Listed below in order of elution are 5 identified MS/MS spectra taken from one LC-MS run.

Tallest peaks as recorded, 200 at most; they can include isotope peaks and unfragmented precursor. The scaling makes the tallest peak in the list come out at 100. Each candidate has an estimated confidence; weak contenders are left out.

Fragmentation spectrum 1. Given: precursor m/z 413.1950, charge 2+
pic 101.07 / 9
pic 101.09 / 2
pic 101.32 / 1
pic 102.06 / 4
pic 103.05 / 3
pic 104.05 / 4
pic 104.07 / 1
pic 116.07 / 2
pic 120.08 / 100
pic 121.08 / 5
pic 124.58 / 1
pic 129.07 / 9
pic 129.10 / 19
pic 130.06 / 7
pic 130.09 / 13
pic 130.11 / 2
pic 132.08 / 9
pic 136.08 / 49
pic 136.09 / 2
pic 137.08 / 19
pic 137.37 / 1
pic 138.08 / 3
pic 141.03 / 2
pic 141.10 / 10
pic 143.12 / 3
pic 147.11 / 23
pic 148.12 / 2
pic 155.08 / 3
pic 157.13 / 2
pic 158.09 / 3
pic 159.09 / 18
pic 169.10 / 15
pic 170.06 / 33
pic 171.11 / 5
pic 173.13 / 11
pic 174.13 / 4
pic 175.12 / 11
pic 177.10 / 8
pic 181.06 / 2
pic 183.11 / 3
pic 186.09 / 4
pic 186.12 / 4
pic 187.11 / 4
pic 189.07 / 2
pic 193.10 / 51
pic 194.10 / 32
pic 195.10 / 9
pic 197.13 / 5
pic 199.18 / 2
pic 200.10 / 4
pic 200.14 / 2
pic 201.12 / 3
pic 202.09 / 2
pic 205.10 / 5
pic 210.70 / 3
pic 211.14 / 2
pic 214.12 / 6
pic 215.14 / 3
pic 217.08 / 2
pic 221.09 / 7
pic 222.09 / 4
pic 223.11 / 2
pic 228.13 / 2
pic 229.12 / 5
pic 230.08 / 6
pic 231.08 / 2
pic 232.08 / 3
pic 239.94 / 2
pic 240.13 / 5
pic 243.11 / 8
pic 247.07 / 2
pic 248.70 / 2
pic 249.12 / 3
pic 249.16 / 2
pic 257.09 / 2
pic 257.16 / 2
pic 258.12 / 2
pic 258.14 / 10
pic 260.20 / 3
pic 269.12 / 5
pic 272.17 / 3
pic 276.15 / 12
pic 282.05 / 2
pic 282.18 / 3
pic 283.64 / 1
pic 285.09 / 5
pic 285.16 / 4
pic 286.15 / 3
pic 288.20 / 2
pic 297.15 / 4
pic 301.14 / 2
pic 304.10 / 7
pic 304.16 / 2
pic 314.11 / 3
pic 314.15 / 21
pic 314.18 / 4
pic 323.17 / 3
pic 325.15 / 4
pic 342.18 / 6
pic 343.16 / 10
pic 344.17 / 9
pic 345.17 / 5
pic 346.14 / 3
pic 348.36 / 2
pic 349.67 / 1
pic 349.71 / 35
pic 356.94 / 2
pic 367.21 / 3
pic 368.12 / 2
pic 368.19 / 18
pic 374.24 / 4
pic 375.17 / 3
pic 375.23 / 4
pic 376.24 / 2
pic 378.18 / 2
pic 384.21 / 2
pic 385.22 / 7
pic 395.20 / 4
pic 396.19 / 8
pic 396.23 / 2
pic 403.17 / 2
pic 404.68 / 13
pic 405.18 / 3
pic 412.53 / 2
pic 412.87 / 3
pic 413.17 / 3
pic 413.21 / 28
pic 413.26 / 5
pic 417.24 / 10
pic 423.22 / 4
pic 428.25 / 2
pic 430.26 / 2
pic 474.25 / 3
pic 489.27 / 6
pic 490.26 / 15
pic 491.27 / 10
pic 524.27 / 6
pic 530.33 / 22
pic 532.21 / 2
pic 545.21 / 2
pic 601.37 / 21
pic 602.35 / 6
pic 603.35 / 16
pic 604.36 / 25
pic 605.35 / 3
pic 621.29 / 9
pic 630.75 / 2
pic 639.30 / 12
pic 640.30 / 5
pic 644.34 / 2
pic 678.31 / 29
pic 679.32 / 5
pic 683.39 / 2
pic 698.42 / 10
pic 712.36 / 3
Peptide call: FGMDVEK
Conf.: 95%
Modified residues: none | Molecular formula: C36H56N8O12S | Precursor error: +1.9 ppm
Labelled peaks: y1 (147.11); y2 (276.15); y3 (375.23); y5 (621.29); y6 (678.31); b2 (205.10); y1-18 (129.10); y1-17 (130.09); y2-18 (258.14); a2 (177.10); prec-17(2+) (404.68); GMD internal (304.10); MDV internal (346.14); GMDV internal (403.17); imm(E) (102.06); imm(M) (104.05); imm(F) (120.08); imm(F) isotope (121.08); y1-18 isotope (130.11); y1 isotope (148.12); prec-17(2+) isotope (405.18); y6 isotope (679.32)
Apparently also in the isolation window: GAPAILER, 2+, precursor 413.74. Ions: b2 (129.07); y1 (175.12); b4 (297.15); y2 (304.16); y3 (417.24); y4 (530.33); y5 (601.37); y6 (698.42)

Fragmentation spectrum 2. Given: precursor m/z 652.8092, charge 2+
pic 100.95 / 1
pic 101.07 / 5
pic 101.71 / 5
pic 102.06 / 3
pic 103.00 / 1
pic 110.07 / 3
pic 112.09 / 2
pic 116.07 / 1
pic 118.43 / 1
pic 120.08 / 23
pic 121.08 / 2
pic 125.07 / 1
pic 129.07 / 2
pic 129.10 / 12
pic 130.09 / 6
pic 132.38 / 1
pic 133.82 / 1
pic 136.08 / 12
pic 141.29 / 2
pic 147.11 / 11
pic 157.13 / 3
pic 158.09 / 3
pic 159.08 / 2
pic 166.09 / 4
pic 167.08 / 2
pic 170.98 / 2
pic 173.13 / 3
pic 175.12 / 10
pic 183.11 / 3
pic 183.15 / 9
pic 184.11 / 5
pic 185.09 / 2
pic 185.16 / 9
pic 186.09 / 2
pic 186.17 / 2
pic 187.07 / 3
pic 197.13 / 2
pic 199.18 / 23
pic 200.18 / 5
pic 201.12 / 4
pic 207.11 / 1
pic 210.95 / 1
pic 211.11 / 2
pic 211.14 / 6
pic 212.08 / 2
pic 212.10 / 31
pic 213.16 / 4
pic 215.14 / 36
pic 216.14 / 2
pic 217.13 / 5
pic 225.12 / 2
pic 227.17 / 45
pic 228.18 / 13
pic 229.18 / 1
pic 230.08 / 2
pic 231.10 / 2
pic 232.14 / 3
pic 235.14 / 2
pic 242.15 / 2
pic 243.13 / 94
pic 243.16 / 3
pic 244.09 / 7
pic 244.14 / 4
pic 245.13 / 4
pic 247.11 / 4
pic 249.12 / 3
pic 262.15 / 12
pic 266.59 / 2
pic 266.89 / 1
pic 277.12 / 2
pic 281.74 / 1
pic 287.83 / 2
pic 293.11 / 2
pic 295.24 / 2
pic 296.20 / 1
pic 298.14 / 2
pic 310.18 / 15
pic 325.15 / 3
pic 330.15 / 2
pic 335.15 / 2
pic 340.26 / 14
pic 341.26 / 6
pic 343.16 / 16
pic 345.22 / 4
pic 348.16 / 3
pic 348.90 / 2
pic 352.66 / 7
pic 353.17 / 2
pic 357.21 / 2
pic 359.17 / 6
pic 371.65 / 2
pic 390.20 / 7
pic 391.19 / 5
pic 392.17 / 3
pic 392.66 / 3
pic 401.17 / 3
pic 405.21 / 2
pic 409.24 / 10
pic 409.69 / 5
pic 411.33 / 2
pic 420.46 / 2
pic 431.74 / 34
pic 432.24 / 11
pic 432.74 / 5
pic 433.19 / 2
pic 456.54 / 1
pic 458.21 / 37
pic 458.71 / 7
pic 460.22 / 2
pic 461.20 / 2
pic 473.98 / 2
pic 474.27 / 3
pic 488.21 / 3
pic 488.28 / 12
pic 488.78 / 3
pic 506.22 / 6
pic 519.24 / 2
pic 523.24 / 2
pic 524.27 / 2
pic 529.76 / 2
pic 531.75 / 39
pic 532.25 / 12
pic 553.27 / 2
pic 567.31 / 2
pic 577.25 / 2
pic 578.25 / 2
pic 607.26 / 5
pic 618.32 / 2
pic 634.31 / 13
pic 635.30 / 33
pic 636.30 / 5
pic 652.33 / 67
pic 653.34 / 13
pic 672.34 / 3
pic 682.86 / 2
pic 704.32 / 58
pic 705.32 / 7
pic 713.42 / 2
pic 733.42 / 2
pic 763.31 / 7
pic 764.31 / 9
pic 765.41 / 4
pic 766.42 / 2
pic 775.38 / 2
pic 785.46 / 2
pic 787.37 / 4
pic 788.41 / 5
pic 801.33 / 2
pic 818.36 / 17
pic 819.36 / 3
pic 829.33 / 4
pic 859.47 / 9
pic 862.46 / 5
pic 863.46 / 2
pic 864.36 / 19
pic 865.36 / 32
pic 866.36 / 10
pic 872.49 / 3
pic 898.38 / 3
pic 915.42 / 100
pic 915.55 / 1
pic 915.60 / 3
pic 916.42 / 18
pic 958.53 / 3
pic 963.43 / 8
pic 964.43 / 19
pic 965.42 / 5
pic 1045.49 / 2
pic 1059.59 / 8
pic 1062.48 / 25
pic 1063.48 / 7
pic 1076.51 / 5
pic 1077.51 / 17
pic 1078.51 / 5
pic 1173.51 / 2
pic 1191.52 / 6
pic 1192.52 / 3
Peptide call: IEFPNPSEESR
Conf.: 99%
Modified residues: none | Molecular formula: C56H85N15O21 | Precursor error: -0.5 ppm
Labelled peaks: y1 (175.12); y2 (262.15); y3 (391.19); y5 (607.26); y6 (704.32); y6(2+) (352.66); y7 (818.36); y7(2+) (409.69); y8 (915.42); y8(2+) (458.21); y9 (1062.48); y9(2+) (531.75); y10 (1191.52); b2 (243.13); b3 (390.20); y1-17 (158.09); y2-17 (245.13); y7-17 (801.33); y7-17(2+) (401.17); y8-17 (898.38); y9-17(2+) (523.24); y10-18 (1173.51); b2-18 (225.12); a2 (215.14); PS-18 internal (167.08); PN-28 internal (184.11); PS internal (185.09); PN internal (212.10); EF-28 internal (249.12); EF internal (277.12); FPN internal (359.17); EFPN internal (488.21); imm(E) (102.06); imm(R-17) (112.09); imm(F) (120.08); imm(F) isotope (121.08); a2 isotope (216.14); b2 isotope (244.14); y6(2+) isotope (353.17); y8(2+) isotope (458.71); y9(2+) isotope (532.25); y6 isotope (705.32); y7 isotope (819.36); y8 isotope (916.42); y9 isotope (1063.48); y10 isotope (1192.52)
Apparently also in the isolation window: LLLVTEGANGC[+57.0215]R, 2+, precursor 651.85. Ions: b2 (227.17); y2 (335.15); b3 (340.26); y3 (392.17); y5 (577.25); y7 (763.31); y8 (864.36); y9 (963.43); y10 (1076.51)

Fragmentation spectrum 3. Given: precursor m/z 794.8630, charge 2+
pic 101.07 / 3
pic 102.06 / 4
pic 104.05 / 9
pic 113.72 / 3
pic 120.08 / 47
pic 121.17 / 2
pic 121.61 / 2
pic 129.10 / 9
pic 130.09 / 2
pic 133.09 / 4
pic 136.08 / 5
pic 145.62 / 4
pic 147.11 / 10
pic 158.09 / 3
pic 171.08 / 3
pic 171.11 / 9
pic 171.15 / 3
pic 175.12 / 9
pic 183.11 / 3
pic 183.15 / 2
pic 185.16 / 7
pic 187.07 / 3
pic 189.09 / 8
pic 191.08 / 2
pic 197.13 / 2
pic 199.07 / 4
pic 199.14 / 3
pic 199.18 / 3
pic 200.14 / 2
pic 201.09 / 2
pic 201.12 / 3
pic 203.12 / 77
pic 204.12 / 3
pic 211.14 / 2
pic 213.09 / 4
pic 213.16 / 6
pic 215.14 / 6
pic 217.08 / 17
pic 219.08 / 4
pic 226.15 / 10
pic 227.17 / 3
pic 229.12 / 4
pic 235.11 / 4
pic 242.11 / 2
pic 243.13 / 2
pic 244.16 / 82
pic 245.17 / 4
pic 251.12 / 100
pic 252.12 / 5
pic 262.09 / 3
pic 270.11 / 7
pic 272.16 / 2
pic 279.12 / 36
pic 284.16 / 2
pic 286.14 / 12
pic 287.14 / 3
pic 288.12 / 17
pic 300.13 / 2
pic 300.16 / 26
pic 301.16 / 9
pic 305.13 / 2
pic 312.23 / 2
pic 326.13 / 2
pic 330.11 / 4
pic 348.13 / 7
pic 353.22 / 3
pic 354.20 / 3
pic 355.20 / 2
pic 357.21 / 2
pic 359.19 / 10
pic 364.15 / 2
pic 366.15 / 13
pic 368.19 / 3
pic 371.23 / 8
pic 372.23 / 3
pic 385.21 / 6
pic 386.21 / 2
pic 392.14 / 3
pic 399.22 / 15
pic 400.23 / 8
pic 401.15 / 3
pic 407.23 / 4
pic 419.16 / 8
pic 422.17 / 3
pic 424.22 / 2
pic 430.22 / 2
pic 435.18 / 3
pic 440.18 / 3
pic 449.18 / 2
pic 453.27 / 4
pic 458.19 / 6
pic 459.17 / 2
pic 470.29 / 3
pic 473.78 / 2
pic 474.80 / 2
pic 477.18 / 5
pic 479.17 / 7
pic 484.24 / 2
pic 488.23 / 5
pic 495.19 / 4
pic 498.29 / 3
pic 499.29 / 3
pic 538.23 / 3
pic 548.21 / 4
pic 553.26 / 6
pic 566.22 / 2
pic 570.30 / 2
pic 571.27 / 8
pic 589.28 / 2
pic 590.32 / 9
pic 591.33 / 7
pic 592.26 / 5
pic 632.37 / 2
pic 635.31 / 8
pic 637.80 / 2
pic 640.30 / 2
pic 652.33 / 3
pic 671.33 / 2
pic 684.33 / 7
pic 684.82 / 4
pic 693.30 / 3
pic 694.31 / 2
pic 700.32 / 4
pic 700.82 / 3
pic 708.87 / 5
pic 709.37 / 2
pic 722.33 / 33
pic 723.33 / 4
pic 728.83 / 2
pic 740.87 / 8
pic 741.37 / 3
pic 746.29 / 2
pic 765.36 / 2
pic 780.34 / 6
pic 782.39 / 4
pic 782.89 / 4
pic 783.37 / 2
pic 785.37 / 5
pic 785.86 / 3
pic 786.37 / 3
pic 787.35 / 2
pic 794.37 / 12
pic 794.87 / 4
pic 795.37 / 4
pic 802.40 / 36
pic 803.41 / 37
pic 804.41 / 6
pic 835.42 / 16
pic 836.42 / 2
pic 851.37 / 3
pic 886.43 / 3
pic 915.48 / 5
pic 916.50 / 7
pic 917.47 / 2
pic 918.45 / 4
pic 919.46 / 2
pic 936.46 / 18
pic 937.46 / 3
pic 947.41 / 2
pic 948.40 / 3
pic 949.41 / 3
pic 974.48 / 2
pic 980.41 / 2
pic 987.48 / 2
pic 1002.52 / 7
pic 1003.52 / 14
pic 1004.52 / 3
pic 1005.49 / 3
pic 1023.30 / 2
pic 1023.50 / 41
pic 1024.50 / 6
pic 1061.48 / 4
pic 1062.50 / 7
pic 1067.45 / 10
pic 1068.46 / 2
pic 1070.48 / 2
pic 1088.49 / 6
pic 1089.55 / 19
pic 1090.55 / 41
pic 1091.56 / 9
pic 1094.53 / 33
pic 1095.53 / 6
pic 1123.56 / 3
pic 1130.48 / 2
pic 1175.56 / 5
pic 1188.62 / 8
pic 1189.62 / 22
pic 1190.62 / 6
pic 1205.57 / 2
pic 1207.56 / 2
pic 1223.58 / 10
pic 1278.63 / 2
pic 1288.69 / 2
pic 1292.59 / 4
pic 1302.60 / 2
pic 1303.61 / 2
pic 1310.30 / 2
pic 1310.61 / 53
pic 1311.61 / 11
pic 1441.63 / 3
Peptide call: FMSEASTISFEDPK
Conf.: 99%
Modified residues: none | Molecular formula: C70H105N15O25S | Precursor error: -0.8 ppm
Labelled peaks: y1 (147.11); y2 (244.16); y3 (359.19); y4 (488.23); y6 (722.33); y7 (835.42); y8 (936.46); y9 (1023.50); y10 (1094.53); y11 (1223.58); y12 (1310.61); y13 (1441.63); b2 (279.12); b3 (366.15); b4 (495.19); b5 (566.22); y1-18 (129.10); y1-17 (130.09); y2-18 (226.15); y8-18 (918.45); y9-18 (1005.49); y11-18 (1205.57); y12-18 (1292.59); b3-18 (348.13); b4-18 (477.18); b5-18 (548.21); a2 (251.12); a5 (538.23); ST-18 internal (171.08); IS-18 internal (183.11); ST internal (189.09); MS-28 internal (191.08); TI-18 internal (197.13); SE-18 internal (199.07); EA internal (201.09); IS internal (201.12); DP internal (213.09); TI internal (215.14); SE internal (217.08); MS internal (219.08); SF internal (235.11); SEA-18 internal (270.11); SEA internal (288.12); SFE internal (364.15); FED internal (392.14); MSEA internal (419.16); SFED internal (479.17); imm(E) (102.06); imm(M) (104.05); imm(F) (120.08); y2 isotope (245.17); a2 isotope (252.12); y6 isotope (723.33); y7 isotope (836.42); y8 isotope (937.46); y9 isotope (1024.50); y10 isotope (1095.53); y12 isotope (1311.61)

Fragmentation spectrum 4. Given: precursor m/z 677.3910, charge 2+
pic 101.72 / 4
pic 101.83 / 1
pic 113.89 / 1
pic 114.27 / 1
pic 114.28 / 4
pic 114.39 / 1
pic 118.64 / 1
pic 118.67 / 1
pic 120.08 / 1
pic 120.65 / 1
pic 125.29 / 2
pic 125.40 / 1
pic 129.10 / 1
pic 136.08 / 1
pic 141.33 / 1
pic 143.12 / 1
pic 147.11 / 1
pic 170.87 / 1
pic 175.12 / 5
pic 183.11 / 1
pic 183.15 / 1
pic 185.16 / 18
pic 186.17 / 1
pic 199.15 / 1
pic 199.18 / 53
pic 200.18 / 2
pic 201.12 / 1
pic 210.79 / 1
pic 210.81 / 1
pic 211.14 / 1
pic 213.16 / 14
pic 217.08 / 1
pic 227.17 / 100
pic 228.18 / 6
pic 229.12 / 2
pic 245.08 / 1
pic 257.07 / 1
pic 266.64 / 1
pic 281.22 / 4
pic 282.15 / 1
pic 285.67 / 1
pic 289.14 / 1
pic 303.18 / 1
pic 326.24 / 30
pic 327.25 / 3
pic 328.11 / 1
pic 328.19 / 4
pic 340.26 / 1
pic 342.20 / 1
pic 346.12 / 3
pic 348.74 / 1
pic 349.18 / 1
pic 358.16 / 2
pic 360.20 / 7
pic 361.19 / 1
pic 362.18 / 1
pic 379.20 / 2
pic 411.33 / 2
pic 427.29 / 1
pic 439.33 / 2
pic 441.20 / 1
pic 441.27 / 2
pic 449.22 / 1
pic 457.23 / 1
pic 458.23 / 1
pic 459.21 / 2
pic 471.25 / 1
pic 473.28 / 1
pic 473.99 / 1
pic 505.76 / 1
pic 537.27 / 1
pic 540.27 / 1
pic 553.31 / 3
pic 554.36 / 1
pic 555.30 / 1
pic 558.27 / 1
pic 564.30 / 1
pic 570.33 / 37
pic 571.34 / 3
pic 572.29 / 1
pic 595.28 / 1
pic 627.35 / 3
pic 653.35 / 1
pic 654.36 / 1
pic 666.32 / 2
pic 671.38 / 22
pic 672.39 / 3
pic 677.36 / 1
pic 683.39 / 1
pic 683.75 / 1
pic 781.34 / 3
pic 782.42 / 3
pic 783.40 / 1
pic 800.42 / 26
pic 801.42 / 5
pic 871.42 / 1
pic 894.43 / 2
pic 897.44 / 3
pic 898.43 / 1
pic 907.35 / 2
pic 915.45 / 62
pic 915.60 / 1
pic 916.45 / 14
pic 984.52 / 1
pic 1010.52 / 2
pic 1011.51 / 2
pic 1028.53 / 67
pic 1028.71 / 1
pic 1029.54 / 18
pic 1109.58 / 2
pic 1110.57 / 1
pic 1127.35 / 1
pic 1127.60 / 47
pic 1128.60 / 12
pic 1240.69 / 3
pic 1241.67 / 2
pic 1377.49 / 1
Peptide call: ILVLDETPIGQR
Conf.: 99%
Modified residues: none | Molecular formula: C60H104N16O19 | Precursor error: +0.8 ppm
Labelled peaks: y1 (175.12); y2 (303.18); y3 (360.20); y4 (473.28); y5 (570.33); y6 (671.38); y7 (800.42); y8 (915.45); y9 (1028.53); y10 (1127.60); y10(2+) (564.30); y11 (1240.69); b2 (227.17); b3 (326.24); b4 (439.33); b5 (554.36); b6 (683.39); y5-17 (553.31); y6-17 (654.36); y7-17 (783.40); y8-18 (897.44); y8-17 (898.43); y8-18(2+) (449.22); y9-18 (1010.52); y9-18(2+) (505.76); y10-18(2+) (555.30); a2 (199.18); a4 (411.33); PI-28 internal (183.15); LV-28 internal (185.16); LD-28 internal (201.12); PI internal (211.14); LV internal (213.16); DE-28 internal (217.08); LD internal (229.12); DE internal (245.08); DET-18 internal (328.11); VLD internal (328.19); DET internal (346.12); LDE internal (358.16); LVLD internal (441.27); VLDE internal (457.23); LDET internal (459.21); LV-28 internal isotope (186.17); a2 isotope (200.18); b2 isotope (228.18); b3 isotope (327.25); VLDE internal isotope (458.23); y5 isotope (571.34); y6 isotope (672.39); y7 isotope (801.42); y8 isotope (916.45); y9 isotope (1029.54); y10 isotope (1128.60)

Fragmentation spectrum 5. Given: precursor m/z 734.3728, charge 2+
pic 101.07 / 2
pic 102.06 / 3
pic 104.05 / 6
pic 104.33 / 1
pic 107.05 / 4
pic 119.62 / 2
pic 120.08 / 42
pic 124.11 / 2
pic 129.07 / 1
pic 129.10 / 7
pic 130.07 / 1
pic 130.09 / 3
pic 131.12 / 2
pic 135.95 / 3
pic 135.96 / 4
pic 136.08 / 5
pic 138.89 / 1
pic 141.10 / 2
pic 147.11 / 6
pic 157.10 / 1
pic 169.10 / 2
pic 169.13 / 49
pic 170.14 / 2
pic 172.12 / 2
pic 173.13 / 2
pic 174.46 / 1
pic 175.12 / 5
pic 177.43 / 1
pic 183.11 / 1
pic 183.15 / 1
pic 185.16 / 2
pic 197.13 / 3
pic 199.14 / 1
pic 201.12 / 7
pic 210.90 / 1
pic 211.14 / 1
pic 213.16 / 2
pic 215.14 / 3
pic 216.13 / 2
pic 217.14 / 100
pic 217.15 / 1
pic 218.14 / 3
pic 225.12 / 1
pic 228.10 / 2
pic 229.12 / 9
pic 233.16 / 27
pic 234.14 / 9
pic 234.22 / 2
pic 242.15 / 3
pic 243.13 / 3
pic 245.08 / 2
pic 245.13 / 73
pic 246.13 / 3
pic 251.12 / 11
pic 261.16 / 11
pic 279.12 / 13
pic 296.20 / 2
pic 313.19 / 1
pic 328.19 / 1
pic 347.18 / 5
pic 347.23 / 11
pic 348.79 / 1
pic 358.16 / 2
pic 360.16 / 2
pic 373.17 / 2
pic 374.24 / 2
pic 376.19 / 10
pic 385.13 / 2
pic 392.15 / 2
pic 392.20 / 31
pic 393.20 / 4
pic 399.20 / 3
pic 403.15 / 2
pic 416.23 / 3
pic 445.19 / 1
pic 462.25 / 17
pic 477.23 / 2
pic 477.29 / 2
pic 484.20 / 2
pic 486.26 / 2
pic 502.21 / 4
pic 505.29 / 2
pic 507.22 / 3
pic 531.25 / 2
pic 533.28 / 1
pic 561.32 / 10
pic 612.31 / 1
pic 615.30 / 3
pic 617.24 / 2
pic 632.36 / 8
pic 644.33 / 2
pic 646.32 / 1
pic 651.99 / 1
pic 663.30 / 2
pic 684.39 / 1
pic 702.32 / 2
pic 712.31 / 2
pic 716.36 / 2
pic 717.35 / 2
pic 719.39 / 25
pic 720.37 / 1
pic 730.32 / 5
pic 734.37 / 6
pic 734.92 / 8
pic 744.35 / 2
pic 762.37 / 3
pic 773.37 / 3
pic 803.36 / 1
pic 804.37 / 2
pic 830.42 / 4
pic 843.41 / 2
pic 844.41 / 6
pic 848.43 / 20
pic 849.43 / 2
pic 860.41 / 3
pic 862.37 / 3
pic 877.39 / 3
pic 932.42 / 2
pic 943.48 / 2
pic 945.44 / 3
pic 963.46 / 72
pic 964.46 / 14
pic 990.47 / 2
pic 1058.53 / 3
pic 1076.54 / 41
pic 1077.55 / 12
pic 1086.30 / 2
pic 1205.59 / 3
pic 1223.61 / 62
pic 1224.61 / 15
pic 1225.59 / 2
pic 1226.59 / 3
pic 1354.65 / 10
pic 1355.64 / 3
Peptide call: IMFLDESAVDLSK
Conf.: 99%
Modified residues: none | Molecular formula: C65H106N14O22S | Precursor error: -1.1 ppm
Labelled peaks: y1 (147.11); y2 (234.14); y3 (347.23); y4 (462.25); y5 (561.32); y6 (632.36); y7 (719.39); y8 (848.43); y9 (963.46); y10 (1076.54); y11 (1223.61); y11(2+) (612.31); y12 (1354.65); b2 (245.13); b3 (392.20); b4 (505.29); y1-18 (129.10); y1-17 (130.09); y2-18 (216.13); y8-18 (830.42); y9-18 (945.44); y10-18 (1058.53); a2 (217.14); a4 (477.29); prec(2+) (734.37); LS-28 internal (173.13); LS-18 internal (183.11); LS internal (201.12); LD internal (229.12); FL-28 internal (233.16); DE internal (245.08); MF-28 internal (251.12); FL internal (261.16); MF internal (279.12); VDL internal (328.19); LDE internal (358.16); FLD internal (376.19); DESA internal (403.15); LDES internal (445.19); MFLD internal (507.22); imm(E) (102.06); imm(M) (104.05); imm(F) (120.08); a2 isotope (218.14); b2 isotope (246.13); b3 isotope (393.20); y9 isotope (964.46); y10 isotope (1077.55); y11 isotope (1224.61)

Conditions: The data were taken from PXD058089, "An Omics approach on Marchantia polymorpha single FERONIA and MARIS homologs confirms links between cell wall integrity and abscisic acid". The sample under study is from Marchantia polymorpha. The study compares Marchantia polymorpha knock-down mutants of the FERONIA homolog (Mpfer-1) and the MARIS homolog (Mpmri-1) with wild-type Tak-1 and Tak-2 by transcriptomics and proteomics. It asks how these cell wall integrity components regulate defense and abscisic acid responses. Recorded for this sample: run type: fraction series; material: thallus with rhizoids; pooled conditions: Tak-1, Tak-2, Mpfer-1, Mpmri-1; extract: strong cation exchange fractionation; fraction: SCX fraction 6. Enzyme used for proteolysis: trypsin. How were the spectra acquired? On Q Exactive Plus, using HCD.